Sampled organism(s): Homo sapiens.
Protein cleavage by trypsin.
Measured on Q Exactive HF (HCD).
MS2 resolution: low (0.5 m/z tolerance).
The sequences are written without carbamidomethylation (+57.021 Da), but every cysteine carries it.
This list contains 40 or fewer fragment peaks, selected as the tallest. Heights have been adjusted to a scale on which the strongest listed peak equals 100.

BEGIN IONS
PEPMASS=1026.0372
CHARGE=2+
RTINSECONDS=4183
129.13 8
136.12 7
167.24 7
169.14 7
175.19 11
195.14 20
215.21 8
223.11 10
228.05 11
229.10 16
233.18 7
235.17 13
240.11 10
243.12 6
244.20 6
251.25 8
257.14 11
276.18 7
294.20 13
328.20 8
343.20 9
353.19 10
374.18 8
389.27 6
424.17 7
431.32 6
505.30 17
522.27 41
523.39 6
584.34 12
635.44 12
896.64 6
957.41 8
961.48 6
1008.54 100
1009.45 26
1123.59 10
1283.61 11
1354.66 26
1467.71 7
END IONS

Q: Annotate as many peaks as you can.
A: imm(Y) (136.12) | y1 (175.19) | b2 (229.10) | b3 (328.20) | y4 (522.27) | y4 13C (523.39) | b5 (584.34) | y5 (635.44) | y8 (1008.54) | y8 13C (1009.45) | y9 (1123.59) | y10 (1283.61) | y11 (1354.66) | y12 (1467.71)

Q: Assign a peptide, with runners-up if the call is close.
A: IDVQQLACDPYLLPHIR - almost certain, 99%